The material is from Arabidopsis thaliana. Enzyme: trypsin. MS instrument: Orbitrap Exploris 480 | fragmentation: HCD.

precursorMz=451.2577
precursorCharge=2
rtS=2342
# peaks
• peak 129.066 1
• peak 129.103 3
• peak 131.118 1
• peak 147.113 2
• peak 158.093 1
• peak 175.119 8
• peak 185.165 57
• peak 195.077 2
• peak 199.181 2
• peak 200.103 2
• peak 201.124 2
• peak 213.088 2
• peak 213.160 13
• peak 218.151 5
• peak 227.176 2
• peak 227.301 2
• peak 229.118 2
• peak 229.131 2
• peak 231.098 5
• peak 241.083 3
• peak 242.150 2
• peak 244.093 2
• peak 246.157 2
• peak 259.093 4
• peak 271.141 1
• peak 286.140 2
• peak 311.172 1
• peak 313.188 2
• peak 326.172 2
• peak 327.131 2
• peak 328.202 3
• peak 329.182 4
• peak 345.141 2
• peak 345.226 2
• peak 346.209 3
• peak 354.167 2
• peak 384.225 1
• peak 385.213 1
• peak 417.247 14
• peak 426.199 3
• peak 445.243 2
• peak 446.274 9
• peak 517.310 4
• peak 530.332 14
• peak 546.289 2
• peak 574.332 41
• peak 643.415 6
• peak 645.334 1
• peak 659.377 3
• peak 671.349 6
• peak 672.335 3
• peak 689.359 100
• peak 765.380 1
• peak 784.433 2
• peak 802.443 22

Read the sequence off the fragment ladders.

Charge 2+ and m/z 451.2577 put the neutral mass of the precursor at 900.501 Da.

Start at 19.018 (water plus a proton) and follow the y series from the C-terminus:
y1 175.119: +156.101 = R
y2 246.157: +71.038 = A
y3 345.226: +99.069 = V
y4 446.274: +101.048 = T
y5 517.310: +71.036 = A
y6 574.332: +57.022 = G
y7 689.359: +115.027 = D
y8 802.443: +113.084 = L/I
Difference between MH+ and the last y ion: 99.07 = V

The b ions, taken from the N-terminus, build up from a proton (1.007):
b2 213.160: +212.153 = tentatively L/I + V, order unknown
b4 385.213: +172.053 = tentatively D + G, order unknown

VLDGATVAR matches; calculated mass 900.503 Da. Caveat: nothing in these steps tells L from I.

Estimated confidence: firm, 99%
Peak labels: 175.119: y1, 246.157: y2, 345.226: y3, 446.274: y4, 517.310: y5, 574.332: y6, 689.359: y7, 802.443: y8, 213.160: b2, 385.213: b4, 158.093: y1-NH3, 229.131: y2-NH3, 328.202: y3-NH3, 671.349: y7-H2O, 672.335: y7-NH3, 784.433: y8-H2O, 185.165: a2, 129.066: internal GA, 201.124: internal TV, 229.118: internal LD, 244.093: internal DGA, 286.140: internal LDG, 329.182: internal GATV, 345.141: internal DGAT